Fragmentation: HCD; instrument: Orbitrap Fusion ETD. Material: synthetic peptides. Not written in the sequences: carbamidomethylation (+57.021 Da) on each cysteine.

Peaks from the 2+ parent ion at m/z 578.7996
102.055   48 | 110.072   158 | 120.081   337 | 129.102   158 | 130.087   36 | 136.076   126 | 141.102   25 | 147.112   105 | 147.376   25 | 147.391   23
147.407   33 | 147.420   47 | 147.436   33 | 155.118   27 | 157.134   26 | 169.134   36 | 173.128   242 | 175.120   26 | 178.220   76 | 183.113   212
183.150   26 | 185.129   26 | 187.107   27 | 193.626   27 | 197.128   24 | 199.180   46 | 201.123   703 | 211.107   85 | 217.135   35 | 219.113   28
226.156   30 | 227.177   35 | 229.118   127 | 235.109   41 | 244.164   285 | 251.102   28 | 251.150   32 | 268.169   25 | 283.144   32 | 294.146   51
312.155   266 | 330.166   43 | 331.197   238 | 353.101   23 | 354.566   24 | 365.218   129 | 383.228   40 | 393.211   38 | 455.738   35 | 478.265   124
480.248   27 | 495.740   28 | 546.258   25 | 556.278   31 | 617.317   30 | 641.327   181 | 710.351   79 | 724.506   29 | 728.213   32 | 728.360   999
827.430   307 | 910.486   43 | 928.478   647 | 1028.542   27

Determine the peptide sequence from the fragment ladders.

The precursor at m/z 578.7996 with charge 2+ has a neutral mass of 1155.585 Da.

y-ion ladder, read starting at the C-terminus, from H2O plus a proton (19.018):
y1 147.112: +128.094 = K
y2 244.164: +97.052 = P
y3 331.197: +87.033 = S
y4 478.265: +147.068 = F
y5 641.327: +163.062 = Y
y6 728.360: +87.033 = S
y7 827.430: +99.070 = V
y8 928.478: +101.048 = T
What remains between the final y ion and the whole peptide (MH+)? 228.11 = maybe D + L/I, or E + V; order not shown

Reading from the N-terminal end, the b series starts at a proton (1.007):
b2 229.118: +228.111 = maybe D + L/I, or E + V, or M + P; order not shown
b3 330.166: +101.048 = T

Together the steps give (228.111 Da)TVSYFSPK, with each open stretch written as its mass.

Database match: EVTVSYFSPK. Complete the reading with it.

EV weighs 228.111, for the gap of 228.111.
Total: 1155.581 Da calculated, 1155.585 Da from the precursor.

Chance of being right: 0.99
Interpreted peaks: 147.112: y1, 244.164: y2, 331.197: y3, 478.265: y4, 641.327: y5, 728.360: y6, 827.430: y7, 928.478: y8, 229.118: b2, 330.166: b3, 129.102: y1-H2O, 130.087: y1-NH3, 226.156: y2-H2O, 710.351: y6-H2O, 455.738: y8-H2O^2, 211.107: b2-H2O, 312.155: b3-H2O, 102.055: a1, 201.123: a2, 187.107: VS internal, 235.109: FS internal, 251.102: SY internal, 120.081: imm F, 136.076: imm Y